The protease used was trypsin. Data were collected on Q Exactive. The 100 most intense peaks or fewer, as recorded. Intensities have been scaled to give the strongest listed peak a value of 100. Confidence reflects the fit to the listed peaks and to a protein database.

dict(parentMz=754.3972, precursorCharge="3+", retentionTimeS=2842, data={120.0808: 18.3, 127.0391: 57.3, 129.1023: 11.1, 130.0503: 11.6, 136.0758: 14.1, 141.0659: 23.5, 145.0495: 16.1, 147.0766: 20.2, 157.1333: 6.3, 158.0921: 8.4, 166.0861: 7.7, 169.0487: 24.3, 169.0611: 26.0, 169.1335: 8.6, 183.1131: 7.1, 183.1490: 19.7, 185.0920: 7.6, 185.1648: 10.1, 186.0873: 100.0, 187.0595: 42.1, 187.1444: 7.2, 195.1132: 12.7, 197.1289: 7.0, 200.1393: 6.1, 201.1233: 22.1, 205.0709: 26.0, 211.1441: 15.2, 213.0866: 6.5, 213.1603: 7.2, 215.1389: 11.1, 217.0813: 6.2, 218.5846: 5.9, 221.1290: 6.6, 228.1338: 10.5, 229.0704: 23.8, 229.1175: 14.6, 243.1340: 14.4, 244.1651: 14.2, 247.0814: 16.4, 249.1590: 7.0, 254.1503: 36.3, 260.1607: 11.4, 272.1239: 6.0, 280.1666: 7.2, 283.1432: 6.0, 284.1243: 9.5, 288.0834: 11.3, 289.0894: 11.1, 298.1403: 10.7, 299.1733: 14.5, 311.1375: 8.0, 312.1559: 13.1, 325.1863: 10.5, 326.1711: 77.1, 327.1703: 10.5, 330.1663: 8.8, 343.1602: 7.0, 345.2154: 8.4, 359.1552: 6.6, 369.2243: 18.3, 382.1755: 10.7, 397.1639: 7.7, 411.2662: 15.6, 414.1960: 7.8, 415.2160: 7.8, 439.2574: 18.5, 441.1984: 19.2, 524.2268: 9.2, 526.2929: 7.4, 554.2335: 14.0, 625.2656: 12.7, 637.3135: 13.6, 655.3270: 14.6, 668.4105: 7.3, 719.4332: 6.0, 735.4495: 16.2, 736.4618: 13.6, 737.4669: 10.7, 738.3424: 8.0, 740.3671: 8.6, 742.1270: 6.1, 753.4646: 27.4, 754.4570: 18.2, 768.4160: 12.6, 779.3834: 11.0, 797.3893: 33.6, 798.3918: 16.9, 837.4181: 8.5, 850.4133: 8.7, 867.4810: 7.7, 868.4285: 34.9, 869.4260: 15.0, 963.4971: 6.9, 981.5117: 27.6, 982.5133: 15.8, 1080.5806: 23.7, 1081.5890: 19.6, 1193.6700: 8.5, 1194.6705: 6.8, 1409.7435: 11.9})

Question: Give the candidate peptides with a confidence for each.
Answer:
#1 ANLDPLDISEIVLAGGNSHTPK | high

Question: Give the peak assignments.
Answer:
b2+ 186.0873
int. LDP 326.1711
y9+ 868.4285
y8+ 797.3893
y10+ 981.5117
b2-NH3+ 169.0611
y11+ 1080.5806
y11+ isotope 1081.5890
int. DPLD 441.1984
int. LDPL 439.2574
y8+ isotope 798.3918
y10+ isotope 982.5133
y9+ isotope 869.4260
int. PLDISE 655.3270
b3+ 299.1733
y2+ 244.1651
int. ISE-H2O 312.1559
y14+ 1409.7435
y1-H2O+ 129.1023
y8-H2O+ 779.3834
int. ISE 330.1663
y9-H2O+ 850.4133
y7+ 740.3671
y12+ 1193.6700
a2+ 158.0921
y3+ 345.2154
b4+ 414.1960
b4-NH3+ 397.1639
int. NLD 343.1602
y10-H2O+ 963.4971
y12+ isotope 1194.6705